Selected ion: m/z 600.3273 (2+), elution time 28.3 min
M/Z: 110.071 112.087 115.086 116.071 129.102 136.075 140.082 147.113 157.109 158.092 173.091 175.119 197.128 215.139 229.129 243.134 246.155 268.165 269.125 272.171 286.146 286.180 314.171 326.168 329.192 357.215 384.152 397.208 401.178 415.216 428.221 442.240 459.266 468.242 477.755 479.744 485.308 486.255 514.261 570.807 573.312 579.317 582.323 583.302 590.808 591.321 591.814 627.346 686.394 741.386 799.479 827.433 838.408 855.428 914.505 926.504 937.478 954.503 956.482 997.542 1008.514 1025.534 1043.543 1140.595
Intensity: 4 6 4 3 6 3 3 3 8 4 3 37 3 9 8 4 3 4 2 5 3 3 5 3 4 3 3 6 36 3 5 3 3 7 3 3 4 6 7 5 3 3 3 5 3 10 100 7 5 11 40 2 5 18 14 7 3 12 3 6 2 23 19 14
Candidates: {"REDLLNNVAR": "high"}
Precursor mass error: -1.5 ppm | Source protein: 4-aminobutyrate aminotransferase, mitochondrial (Abat, P61922) | Position in protein: 401-410 | Order taken from the database: none
Fragment assignments: 112.087: imm(R-NH3), 157.109: y(1)-H2O, 158.092: y(1)-NH3, 175.119: y(1), 229.129: y(2)-NH3, 246.155: y(2), 269.125: b(2)-NH3, 286.146: b(2), 314.171: b(5) 2+, 384.152: b(3)-NH3, 401.178: b(3), 428.221: b(7) 2+, 442.240: y(4)-NH3, 459.266: y(4), 477.755: b(8) 2+, 514.261: b(4), 573.312: y(5), 591.321: prec-H2O 2+, 591.814: prec-NH3 2+, 627.346: b(5), 686.394: y(6), 741.386: b(6), 799.479: y(7), 827.433: a(7), 838.408: b(7)-NH3, 855.428: b(7), 914.505: y(8), 926.504: a(8), 937.478: b(8)-NH3, 954.503: b(8), 997.542: a(9), 1008.514: b(9)-NH3, 1025.534: b(9), 1043.543: y(9)

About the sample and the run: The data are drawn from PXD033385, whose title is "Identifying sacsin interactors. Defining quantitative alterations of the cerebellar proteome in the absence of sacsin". Species in the dataset: Homo sapiens and Mus musculus. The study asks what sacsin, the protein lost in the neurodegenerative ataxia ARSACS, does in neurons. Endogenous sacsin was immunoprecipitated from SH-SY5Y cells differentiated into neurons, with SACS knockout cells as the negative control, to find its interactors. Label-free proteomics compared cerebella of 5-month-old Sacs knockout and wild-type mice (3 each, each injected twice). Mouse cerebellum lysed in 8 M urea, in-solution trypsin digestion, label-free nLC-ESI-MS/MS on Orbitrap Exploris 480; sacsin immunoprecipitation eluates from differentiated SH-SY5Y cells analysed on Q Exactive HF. Recorded for this sample: strain: C57BL/6; material: cerebellum; genotype: Sacs knockout; extract: whole tissue lysate (8 M urea); method: Orbitrap Exploris 480. The proteins were cleaved with trypsin. Fragmentation: HCD.